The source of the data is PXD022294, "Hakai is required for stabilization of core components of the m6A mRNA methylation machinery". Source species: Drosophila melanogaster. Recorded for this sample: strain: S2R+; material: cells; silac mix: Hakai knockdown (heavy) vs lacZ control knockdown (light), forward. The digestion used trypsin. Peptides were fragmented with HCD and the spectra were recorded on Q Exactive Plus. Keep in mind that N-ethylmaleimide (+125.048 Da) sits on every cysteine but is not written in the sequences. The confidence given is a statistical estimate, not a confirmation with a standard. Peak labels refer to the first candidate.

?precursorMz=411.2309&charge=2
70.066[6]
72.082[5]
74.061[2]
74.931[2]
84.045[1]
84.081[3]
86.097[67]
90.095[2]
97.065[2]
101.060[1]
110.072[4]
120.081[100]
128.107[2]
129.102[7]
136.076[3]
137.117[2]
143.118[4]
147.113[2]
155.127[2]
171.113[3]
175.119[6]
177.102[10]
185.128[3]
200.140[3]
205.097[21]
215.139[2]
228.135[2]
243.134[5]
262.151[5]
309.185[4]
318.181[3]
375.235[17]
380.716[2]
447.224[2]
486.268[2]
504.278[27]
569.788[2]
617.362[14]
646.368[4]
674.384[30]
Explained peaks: 175.119 = y1 +R, 262.151 = y2 +S, 375.235 = y3 +L, 504.278 = y4 +E, 617.362 = y5 +L, 309.185 = y5++, 674.384 = y6 +G, 205.097 = b2 +FG, 318.181 = b3 +L, 447.224 = b4 +E, 486.268 = y4-H2O, 177.102 = a2, 143.118 = int. GL-CO, 171.113 = int. GL, 215.139 = int. LE-CO, 243.134 = int. LE, 84.045 = Imm-E-H2O, 86.097 = Imm-L/I, 120.081 = Imm-F
Peptide: FGLELSR
Match confidence: confident
Formula: C37H60N10O11
Precursor error: +3.6 ppm
Intensity explained: 84%
Bonds covered: 6 of 6
Neutral mass: 820.447 Da
Stretches of unproven order: none